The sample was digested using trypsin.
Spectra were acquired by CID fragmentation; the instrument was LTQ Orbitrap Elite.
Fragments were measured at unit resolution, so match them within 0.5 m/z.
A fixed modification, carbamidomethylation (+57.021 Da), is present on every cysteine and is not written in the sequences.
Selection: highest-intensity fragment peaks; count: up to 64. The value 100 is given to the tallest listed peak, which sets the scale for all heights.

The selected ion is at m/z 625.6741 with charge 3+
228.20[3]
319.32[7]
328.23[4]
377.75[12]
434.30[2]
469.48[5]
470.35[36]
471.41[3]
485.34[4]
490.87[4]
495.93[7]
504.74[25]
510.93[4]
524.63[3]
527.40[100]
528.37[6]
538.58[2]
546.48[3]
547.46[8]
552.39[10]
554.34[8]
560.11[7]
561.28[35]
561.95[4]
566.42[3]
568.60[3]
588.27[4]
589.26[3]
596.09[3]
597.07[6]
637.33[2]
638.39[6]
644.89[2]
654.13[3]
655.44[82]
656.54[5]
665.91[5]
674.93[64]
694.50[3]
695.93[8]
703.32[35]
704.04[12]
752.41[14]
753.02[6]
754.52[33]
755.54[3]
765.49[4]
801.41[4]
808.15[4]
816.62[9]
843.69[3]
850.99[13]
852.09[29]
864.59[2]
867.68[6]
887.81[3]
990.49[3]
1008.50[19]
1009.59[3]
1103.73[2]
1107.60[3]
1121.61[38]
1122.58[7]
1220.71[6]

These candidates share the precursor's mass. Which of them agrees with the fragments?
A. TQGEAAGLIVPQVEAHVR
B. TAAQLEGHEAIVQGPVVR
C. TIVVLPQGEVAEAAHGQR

B = TAAQLEGHEAIVQGPVVR. Matched b and y ions per candidate: 4 for A, 25 for B and 7 for C.

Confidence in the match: 99%
Matched peaks: 328.23 [y6++], 377.75 [y7++], 434.30 [y8++], 470.35 [y4], 471.41 [y4 isotope], 485.34 [b5], 504.74 [b10++], 527.40 [y5], 528.37 [y5 isotope], 552.39 [b11-H2O++], 561.28 [b11++], 638.39 [y6-NH3], 655.44 [y6], 656.54 [y6 isotope], 674.93 [b13++], 695.93 [y13++], 703.32 [b14++], 754.52 [y7], 755.54 [y7 isotope], 801.41 [b16++], 816.62 [y15++], 850.99 [b17++], 852.09 [y16++], 867.68 [y8], 990.49 [b10-H2O], 1008.50 [b10], 1009.59 [b10 isotope], 1121.61 [b11], 1122.58 [b11 isotope], 1220.71 [b12]